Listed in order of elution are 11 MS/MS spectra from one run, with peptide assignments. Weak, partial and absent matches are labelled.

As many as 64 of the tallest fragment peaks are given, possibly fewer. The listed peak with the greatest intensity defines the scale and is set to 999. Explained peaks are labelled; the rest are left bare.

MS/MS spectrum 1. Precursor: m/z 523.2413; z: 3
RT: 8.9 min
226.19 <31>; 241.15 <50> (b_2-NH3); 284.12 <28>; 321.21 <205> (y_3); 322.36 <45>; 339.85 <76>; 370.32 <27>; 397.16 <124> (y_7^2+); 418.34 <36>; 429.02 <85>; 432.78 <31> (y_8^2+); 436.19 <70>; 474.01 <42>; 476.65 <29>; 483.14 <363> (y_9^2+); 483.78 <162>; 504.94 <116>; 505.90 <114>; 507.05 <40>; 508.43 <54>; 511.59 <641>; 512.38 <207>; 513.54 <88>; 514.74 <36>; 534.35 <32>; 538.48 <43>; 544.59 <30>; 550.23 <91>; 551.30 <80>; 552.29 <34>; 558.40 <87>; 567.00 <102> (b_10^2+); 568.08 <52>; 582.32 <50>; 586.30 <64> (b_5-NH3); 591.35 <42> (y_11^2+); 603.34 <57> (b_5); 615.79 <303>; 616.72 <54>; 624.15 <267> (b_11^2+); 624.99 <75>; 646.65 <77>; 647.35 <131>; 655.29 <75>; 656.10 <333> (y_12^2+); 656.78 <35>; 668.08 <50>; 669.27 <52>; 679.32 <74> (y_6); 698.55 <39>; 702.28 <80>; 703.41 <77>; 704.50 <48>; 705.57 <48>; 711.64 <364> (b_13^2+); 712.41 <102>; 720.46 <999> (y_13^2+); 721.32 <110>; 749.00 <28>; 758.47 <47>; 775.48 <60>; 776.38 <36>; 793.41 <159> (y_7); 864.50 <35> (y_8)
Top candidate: KEESETANKN[+0.9840]DSSK [0.95]

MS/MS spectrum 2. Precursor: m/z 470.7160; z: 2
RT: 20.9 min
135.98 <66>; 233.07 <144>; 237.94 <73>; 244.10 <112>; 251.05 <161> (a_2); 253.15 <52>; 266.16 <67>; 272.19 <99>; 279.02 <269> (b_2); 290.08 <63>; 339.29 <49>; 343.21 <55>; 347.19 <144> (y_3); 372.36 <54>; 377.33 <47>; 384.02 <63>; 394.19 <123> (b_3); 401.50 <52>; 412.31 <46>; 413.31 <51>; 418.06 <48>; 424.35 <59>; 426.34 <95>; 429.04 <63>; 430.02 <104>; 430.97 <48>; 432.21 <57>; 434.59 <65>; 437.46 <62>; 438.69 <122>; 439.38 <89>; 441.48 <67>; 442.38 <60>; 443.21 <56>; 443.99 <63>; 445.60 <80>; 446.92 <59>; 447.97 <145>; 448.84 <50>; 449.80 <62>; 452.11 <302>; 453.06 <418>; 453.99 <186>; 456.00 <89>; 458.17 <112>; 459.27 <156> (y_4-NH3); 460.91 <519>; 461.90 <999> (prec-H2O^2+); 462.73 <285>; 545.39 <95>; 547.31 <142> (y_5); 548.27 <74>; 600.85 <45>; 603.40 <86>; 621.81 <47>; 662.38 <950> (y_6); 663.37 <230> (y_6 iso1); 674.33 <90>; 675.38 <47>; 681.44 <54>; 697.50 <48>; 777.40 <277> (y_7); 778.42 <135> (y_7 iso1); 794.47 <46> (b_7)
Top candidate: YDDAESLK [0.99]

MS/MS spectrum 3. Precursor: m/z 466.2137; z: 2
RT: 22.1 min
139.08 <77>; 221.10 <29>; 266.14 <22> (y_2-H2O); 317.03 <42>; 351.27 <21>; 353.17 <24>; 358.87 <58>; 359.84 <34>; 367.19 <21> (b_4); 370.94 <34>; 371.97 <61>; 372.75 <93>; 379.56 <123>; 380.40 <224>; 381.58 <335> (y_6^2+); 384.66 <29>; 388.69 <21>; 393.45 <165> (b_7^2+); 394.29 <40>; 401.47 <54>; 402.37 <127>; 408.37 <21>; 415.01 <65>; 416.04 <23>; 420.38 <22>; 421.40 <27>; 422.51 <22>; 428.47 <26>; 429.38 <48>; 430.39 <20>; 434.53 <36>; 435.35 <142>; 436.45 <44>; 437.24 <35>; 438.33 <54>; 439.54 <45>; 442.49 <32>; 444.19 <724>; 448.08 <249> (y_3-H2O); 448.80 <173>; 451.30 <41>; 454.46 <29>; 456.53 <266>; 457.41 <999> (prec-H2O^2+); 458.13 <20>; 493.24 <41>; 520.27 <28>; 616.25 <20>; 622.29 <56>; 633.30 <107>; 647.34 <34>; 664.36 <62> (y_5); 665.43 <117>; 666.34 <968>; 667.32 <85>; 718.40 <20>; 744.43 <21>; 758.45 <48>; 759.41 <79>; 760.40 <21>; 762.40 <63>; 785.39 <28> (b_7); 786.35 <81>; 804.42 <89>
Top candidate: GIPVVEHK + an iron(III) ion in place of three protons (+52.911 Da) (site open) [0.90]

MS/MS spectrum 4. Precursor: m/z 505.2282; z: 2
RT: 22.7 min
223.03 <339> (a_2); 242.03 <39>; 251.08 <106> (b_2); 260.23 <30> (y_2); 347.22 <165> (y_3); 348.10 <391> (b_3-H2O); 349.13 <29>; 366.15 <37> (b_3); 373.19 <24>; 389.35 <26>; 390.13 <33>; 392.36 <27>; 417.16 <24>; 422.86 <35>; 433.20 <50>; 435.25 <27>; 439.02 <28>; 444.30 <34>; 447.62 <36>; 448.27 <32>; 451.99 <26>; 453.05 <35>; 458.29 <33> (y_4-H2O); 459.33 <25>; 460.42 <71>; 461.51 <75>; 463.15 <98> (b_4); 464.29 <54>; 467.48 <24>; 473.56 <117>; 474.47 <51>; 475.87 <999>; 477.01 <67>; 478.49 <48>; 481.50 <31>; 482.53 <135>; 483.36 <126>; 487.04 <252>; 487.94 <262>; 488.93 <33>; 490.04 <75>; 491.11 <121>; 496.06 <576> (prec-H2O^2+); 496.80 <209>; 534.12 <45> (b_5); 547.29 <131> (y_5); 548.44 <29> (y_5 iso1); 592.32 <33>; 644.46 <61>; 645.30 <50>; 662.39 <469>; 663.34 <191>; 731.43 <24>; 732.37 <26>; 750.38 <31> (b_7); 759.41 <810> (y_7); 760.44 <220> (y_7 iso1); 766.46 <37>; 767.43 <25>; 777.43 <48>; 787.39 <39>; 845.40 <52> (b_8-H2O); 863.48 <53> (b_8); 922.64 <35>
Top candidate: SYDD[-18.0106]AESLK [0.45] / SYD[-18.0106]DAESLK [0.40]

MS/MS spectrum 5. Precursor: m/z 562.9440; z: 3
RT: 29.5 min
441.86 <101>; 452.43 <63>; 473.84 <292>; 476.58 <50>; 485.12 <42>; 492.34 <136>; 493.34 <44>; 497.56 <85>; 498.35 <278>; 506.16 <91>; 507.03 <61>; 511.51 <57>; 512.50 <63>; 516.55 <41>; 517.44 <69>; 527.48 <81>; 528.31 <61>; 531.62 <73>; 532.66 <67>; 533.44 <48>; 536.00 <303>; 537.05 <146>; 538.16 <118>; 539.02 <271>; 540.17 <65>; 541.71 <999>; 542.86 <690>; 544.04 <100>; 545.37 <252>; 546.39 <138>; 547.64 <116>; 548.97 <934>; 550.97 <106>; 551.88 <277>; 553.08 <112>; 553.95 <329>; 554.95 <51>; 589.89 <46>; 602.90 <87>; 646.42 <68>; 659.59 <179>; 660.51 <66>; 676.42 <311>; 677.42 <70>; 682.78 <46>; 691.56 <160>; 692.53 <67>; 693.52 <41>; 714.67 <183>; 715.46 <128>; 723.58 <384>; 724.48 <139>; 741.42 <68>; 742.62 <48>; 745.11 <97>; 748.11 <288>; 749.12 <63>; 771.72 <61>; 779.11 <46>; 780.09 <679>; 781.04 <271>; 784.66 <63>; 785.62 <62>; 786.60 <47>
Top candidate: no confident match

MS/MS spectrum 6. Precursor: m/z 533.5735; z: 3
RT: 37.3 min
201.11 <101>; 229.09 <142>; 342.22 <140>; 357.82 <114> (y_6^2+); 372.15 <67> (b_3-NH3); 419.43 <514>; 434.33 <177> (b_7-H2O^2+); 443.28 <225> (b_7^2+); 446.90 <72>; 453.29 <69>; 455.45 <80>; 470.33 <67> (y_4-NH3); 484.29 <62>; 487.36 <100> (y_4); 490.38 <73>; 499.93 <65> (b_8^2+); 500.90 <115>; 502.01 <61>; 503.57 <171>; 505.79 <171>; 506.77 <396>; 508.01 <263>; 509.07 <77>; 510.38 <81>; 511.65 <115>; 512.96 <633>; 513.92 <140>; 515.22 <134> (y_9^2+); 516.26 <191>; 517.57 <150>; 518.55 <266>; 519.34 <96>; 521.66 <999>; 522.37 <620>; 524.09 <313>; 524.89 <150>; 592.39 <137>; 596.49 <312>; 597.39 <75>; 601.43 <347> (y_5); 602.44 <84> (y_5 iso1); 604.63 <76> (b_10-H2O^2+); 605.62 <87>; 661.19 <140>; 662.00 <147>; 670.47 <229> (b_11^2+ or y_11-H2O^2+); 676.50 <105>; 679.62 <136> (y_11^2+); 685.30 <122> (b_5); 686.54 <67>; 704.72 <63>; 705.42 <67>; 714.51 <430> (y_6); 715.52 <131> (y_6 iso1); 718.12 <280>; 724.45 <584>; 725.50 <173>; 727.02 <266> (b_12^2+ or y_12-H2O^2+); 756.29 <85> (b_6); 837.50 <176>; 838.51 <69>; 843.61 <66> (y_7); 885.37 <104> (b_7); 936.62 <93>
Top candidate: QIM[+15.9949]ENAEINNIIK with an iron(III) ion in place of three protons (+52.911 Da) (unlocalised) [0.90]

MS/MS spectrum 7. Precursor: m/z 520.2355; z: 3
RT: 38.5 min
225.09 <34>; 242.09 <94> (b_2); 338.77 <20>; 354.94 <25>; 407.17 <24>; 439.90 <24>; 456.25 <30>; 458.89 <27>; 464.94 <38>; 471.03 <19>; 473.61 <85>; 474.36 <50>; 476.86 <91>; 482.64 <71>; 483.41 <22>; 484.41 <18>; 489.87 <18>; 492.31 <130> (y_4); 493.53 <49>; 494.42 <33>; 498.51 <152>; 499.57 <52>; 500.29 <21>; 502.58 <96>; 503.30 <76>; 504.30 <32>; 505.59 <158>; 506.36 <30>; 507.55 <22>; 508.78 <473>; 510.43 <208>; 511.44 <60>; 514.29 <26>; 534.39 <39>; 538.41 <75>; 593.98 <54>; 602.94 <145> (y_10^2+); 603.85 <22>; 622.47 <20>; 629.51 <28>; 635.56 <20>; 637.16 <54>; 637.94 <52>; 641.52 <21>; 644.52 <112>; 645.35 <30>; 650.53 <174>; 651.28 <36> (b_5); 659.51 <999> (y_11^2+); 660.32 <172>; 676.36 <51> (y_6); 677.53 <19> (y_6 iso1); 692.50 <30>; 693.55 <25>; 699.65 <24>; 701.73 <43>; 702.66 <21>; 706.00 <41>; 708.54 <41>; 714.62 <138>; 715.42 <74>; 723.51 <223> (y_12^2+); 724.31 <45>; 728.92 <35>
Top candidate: LQLEETMPSPYGR + a calcium ion in place of two protons (+37.947 Da) (site open) [0.90]

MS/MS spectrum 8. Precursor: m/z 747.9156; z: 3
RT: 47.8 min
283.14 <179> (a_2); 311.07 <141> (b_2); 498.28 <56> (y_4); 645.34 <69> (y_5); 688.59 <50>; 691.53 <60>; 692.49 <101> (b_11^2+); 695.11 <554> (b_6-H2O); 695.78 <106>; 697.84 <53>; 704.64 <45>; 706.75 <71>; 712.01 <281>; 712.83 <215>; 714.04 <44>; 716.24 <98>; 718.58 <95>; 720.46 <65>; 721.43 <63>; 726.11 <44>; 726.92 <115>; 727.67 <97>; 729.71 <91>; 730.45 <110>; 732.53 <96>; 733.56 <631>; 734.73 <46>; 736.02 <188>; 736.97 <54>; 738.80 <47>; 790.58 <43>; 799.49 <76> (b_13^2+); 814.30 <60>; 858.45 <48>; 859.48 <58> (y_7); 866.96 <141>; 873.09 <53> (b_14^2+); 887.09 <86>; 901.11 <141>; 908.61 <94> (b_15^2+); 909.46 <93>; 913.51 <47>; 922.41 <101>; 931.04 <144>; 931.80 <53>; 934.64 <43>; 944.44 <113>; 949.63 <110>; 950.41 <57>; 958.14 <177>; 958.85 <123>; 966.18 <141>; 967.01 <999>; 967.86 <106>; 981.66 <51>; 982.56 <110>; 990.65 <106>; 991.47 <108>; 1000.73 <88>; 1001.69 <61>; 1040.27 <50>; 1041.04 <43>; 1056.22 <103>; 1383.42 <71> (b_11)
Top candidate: YFAESDEEEDDVDFAM[+15.9949]FN plus an iron(III) ion in place of three protons (+52.911 Da), site not determined [0.40]

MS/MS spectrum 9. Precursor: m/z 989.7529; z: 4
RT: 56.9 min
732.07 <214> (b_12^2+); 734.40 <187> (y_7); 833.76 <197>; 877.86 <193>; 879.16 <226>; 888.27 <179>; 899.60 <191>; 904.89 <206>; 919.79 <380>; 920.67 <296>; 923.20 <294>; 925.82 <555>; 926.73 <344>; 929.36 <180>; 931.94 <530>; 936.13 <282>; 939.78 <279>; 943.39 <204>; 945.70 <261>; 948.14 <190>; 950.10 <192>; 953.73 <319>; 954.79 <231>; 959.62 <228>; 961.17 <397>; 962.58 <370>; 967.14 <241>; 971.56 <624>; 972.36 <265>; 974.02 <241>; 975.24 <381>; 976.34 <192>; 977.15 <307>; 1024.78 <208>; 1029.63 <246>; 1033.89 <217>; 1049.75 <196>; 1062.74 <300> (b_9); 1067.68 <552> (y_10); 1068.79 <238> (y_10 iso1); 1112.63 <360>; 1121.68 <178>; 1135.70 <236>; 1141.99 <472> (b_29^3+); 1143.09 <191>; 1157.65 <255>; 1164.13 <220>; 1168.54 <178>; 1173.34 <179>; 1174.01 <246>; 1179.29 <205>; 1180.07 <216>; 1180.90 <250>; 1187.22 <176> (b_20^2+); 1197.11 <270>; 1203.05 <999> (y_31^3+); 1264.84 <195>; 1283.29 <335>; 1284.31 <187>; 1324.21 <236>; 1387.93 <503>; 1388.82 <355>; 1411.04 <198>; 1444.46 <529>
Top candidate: VIHELANERWDVC[+57.0215]LTLSEKGFQQISFVNSIATTK plus a sodium ion in place of a proton (+21.982 Da), site not determined [0.40]

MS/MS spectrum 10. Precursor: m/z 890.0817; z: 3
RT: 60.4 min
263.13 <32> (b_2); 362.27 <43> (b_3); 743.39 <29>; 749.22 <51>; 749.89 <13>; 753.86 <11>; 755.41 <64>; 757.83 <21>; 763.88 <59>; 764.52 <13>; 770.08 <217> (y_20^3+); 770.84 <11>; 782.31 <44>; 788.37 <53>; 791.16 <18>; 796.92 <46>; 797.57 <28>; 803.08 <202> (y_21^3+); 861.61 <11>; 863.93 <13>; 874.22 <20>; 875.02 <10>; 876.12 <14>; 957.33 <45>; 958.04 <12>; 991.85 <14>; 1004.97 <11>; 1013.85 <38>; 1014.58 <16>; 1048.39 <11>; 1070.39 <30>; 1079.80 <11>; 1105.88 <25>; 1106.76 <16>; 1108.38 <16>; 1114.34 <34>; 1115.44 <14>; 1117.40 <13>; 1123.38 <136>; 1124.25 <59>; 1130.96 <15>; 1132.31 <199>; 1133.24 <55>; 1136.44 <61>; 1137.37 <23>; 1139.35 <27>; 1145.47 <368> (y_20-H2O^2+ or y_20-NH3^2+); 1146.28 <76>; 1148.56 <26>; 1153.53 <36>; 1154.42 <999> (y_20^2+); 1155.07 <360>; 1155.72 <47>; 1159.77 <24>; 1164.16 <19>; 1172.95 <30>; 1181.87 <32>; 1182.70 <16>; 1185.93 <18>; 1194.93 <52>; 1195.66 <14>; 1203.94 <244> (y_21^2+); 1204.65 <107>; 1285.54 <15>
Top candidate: VYVPALIFGQLLTSSNYDDDEKK with an iron(III) ion in place of three protons (+52.911 Da) (unlocalised) [0.40]

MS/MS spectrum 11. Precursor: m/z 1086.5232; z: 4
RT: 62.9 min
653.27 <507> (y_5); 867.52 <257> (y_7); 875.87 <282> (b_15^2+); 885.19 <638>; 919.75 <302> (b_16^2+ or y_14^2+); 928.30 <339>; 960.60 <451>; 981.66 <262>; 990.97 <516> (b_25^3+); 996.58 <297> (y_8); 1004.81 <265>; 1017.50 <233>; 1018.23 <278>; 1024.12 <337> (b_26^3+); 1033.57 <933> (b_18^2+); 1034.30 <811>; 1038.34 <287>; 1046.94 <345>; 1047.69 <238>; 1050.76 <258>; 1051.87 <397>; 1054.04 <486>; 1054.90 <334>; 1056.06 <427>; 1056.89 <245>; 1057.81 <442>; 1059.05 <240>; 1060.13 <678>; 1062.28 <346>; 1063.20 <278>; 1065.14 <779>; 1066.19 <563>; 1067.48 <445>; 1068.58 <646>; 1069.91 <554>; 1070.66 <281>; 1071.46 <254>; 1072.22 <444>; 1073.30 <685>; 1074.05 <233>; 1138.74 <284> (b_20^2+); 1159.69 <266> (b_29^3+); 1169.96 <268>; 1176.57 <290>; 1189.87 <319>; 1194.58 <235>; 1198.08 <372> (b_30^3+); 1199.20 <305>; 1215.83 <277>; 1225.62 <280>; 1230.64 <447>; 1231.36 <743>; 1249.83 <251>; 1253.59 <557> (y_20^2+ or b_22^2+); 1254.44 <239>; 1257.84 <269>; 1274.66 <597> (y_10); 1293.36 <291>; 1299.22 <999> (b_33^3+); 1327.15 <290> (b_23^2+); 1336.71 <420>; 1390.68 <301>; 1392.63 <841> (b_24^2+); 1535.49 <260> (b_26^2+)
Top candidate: TQLEHILLRPDTYIGSVEPLTQ[+0.9840]FMWVYDEDVGM[+15.9949]NC[+57.0215]R [0.45] / TQLEHILLRPDTYIGSVEPLTQFMWVYDEDVGM[+15.9949]NC[+57.0215]R with an M+1 precursor [0.25] / TQ[+0.9840]LEHILLRPDTYIGSVEPLTQFMWVYDEDVGM[+15.9949]NC[+57.0215]R [0.20]

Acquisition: Biological source: Homo sapiens. In vitro kinase assay, SDS-PAGE, TOP2B band excised; in-gel reduction (TCEP), alkylation (iodoacetamide), trypsin digestion; nano C18 LC, 60 min gradient; LTQ-Orbitrap Velos Pro, positive mode, top-10 data-dependent CID; Mascot phosphosite search. Conditions of this sample: strain: HEK293 (protein source); material: recombinant deubiquitinated TOP2B protein, gel band; method: nano C18 LC-MS/MS, LTQ-Orbitrap Velos Pro, CID top-10. Peptides were produced with trypsin as the protease. Peptide fragmentation: CID. Fragment masses are of low resolution, good to about 0.5 m/z.